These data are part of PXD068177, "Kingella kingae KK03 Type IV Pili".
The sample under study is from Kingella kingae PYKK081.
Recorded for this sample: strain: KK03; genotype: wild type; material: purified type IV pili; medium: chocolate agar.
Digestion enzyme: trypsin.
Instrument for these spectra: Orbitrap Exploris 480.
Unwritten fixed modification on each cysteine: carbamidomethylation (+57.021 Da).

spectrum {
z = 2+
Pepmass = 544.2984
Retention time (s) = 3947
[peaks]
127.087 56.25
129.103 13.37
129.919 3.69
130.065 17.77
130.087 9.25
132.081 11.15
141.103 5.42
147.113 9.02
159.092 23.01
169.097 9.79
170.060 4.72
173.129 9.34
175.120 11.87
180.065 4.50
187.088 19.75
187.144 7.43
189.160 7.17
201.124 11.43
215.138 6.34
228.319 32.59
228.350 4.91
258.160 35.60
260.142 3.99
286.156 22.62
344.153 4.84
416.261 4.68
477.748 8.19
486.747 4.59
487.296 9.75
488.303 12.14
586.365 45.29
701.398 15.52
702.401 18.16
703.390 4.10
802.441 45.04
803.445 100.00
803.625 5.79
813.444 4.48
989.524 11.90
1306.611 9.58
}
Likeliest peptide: VWTDVAQIR - confident
Formula: C49H78N14O14; Theoretical neutral mass: 1086.5822 Da; Precursor mass error: +0.0 ppm; Share of listed intensity explained: 33%; Source protein: Oxidative stress defense protein (NCTC10529_00312, A0AAX2J1D6); Protein positions: 102-110; Species: Kingella kingae; Measured neutral mass: 1086.582 Da; Order taken from the database: V1-W2, Q7-I8
Fragment annotation:
| m/z | ion |
|---|---|
| 586.365 | y5 |
| 802.441 | y7 |
| 258.160 | a2 |
| 159.092 | immonium W |
| 286.156 | b2 |
| 701.398 | y6 |
| 175.120 | y1 |
| 487.296 | y4 |
| 416.261 | y3 |